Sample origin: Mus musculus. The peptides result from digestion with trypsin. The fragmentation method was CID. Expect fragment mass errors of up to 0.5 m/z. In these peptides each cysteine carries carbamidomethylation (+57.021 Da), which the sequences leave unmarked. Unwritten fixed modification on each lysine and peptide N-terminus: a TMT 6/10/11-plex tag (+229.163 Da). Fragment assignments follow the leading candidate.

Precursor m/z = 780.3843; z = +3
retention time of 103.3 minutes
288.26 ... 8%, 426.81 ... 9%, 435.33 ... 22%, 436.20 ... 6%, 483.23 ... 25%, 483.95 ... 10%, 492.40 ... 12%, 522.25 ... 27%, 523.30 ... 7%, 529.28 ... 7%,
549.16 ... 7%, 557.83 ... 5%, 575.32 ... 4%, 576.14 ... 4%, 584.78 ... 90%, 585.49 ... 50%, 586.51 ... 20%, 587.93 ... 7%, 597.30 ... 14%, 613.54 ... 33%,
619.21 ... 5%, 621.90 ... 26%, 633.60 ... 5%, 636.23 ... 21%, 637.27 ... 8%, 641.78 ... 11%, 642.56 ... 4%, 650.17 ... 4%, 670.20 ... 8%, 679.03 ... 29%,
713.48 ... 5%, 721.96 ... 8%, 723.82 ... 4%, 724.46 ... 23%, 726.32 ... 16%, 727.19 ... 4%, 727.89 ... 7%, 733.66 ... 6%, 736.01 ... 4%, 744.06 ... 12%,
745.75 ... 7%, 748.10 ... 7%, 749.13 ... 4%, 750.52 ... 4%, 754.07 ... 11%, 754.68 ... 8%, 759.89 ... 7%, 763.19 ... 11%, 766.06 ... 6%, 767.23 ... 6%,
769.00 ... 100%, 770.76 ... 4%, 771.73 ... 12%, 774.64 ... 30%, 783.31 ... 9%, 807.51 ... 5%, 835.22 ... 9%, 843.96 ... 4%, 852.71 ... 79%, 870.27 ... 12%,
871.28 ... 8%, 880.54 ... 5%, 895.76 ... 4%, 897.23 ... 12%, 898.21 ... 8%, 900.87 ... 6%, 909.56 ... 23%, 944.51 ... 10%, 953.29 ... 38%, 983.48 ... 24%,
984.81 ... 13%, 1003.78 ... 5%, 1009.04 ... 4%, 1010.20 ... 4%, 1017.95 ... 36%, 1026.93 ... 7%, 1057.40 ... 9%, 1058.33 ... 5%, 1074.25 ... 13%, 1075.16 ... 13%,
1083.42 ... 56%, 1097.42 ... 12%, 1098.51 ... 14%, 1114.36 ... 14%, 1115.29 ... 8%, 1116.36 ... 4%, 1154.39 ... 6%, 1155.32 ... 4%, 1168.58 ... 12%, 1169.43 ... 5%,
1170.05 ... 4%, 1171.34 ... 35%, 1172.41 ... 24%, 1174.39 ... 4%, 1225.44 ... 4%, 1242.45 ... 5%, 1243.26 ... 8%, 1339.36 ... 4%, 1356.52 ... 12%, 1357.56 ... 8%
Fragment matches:
mz,ion
288.26,y2
435.33,y3
522.25,y4
636.23,y5
1057.40,y8
1114.36,y9
1171.34,y10
1242.45,y11
621.90,y11^2+
1356.52,y12
679.03,y12^2+
807.51,y15^2+
597.30,b5
726.32,b6
870.27,b8
983.48,b9
492.40,b9^2+
1168.58,b11
584.78,b11^2+
613.54,b12^2+
641.78,b13^2+
721.96,b14^2+
852.71,b16^2+
909.56,b17^2+
953.29,b18^2+
1083.42,b20^2+
783.31,y6 or b7
1017.95,b19-H2O^2+ or y20-H2O^2+
1097.42,b10 or y9-NH3
774.64,parent-H2O^3+
436.20,y3 isotope
523.30,y4 isotope
637.27,y5 isotope
727.19,b6 isotope
871.28,b8 isotope
1058.33,y8 isotope
1115.29,y9 isotope
1169.43,b11 isotope
1172.41,y10 isotope
1357.56,y12 isotope
ID: GPGGVEGSINAGGCNFNSFLR - near certain
PTMs: only the fixed ones
Monoisotopic mass: 2338.1327 Da
Matched intensity: 58%
Cleavages seen: 14 of 20
Source protein: Phospholipid phosphatase-related protein type 3 (Plppr3, Q7TPB0)
Taxon: Mus musculus
Precursor neutral mass: 2338.131 Da
Residues the ladder does not order: G1-V5, G7-S8, N15-F16